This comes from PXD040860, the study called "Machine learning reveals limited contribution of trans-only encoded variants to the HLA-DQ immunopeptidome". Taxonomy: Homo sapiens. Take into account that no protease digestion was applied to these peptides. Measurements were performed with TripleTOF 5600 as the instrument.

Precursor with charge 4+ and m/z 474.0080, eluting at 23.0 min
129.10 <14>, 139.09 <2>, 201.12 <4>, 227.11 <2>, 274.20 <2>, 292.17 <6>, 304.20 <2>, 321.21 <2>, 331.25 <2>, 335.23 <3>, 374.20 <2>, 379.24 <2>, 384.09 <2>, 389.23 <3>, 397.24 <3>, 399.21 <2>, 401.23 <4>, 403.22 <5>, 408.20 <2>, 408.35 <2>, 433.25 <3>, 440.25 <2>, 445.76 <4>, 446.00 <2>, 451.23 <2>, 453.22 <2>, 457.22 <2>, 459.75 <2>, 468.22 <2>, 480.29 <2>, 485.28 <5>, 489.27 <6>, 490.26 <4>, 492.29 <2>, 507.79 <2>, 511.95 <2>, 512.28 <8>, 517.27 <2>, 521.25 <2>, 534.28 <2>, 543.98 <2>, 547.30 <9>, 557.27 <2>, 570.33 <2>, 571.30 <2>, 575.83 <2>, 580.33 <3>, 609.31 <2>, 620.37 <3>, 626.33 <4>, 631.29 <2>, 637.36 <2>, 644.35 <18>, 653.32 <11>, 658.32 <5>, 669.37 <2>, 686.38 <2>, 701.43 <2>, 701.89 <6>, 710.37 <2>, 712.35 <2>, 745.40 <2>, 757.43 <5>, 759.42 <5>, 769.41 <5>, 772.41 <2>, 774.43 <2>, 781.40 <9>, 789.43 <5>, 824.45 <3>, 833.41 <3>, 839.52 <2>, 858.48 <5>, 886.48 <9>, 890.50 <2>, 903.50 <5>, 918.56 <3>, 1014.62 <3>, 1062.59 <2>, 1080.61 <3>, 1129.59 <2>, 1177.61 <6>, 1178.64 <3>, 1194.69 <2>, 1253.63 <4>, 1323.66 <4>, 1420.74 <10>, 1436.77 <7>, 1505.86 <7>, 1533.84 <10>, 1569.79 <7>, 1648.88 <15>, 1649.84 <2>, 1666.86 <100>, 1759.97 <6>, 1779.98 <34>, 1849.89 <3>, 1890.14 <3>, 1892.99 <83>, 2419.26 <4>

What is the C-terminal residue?
Aspartate, symbol D.

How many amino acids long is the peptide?
15 residues long.

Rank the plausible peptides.
1. [+42.0106]-ALPFRKDLEKYKDLD: 0.98

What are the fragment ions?
- y13, 1666.86
- y14, 1779.98
- internal PFRKD, 644.35
- y13-18, 1648.88
- y5, 653.32
- y6, 781.40
- internal FRKD, 547.30
- y8^2, 512.28
- b14, 1759.97
- b12-18^2, 757.43
- y4, 490.26
- internal PFR, 401.23
- y13-17, 1649.84
- y14^2, 890.50
- b8^2, 492.29

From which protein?
Tropomodulin-3 (TMOD3, Q9NYL9), residues 2 to 16.

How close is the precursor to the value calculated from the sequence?
The computed m/z is 474.0084; the error is therefore -0.8 ppm.

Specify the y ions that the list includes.
y4, y5, y6, y8, y13 and y14.